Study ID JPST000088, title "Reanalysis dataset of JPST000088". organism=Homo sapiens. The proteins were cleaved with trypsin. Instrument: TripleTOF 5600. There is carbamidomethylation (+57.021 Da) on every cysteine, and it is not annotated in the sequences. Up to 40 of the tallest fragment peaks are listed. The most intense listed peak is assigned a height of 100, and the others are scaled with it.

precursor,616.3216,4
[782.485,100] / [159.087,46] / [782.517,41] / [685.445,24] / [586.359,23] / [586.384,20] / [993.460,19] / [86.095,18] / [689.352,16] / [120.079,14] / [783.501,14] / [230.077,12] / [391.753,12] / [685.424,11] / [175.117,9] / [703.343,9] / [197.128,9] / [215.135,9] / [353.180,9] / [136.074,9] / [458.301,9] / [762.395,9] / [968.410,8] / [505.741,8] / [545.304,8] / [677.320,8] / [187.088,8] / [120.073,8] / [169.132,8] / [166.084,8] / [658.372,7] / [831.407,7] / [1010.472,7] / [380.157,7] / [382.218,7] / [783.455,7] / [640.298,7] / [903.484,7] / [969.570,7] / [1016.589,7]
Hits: {"QIEGHTICALGDGAAWPVQGLIR": "probable"}
Modified residues: only the fixed ones; Theoretical neutral mass: 2461.2536 Da; Explained intensity: 48%; Backbone bonds with an ion: 6 of 22; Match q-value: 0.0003; Protein: NADH dehydrogenase [ubiquinone] flavoprotein 1, mitochondrial (NDUFV1, P49821); Location: 418-440; Species: Homo sapiens; Stretches of unproven order: Q1-A9, L10-W16, G20-I22
Peak assignments: y1 = 175.12, y4 = 458.30, y5 = 586.36, y6 = 685.45, y7 = 782.49, y7++ = 391.75, b9 = 1010.47, b9++ = 505.74, b3-H2O = 353.18, b9-NH3 = 993.46, b14-H2O++ = 703.34, PV-CO internal = 169.13, PV internal = 197.13, GDG internal = 230.08, imm(L/I) = 86.10